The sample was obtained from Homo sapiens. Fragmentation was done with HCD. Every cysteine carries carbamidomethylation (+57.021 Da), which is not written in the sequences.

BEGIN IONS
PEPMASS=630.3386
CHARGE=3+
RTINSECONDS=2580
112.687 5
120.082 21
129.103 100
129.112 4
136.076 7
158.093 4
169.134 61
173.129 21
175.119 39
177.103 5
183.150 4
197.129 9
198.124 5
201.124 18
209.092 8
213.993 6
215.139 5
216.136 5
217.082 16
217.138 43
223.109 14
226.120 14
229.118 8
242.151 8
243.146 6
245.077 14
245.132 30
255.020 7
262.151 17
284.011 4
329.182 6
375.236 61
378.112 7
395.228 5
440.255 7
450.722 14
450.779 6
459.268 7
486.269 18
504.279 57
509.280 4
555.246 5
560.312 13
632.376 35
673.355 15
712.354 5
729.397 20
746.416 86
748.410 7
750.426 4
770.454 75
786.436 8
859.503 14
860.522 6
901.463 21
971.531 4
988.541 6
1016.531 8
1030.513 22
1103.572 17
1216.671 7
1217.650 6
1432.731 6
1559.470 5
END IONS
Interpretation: KSLQSELDEINKELSR
Probability correct: 0.99
Lower-ranked matches: none found
Modified residues: none | Chemical formula: C79H137N23O30 | Theoretical neutral mass: 1887.9902 Da | Error: +2.0 ppm | Explained intensity: 52% | Protein: Occludin (OCLN, Q16625) | Species: Homo sapiens | Order not fixed by the main ion series: K1-S2, L3-Q4, S5-E6
Explained peaks: 175.119: y1, 262.151: y2, 375.236: y3, 504.279: y4, 632.376: y5, 746.416: y6, 859.503: y7, 988.541: y8, 1103.572: y9, 1216.671: y10, 1432.731: y12, 216.136: b2, 673.355: b6, 786.436: b7, 901.463: b8, 1030.513: b9, 158.093: y1-NH3, 486.269: y4-H2O, 729.397: y6-NH3, 198.124: b2-H2O, 440.255: b4-NH3, 173.129: internal SL-CO, 201.124: internal SL, 217.082: internal SE, 229.118: internal LD, 242.151: internal LQ, 243.146: internal NK, 245.077: internal DE, 329.182: internal SLQ, 129.112: R immonium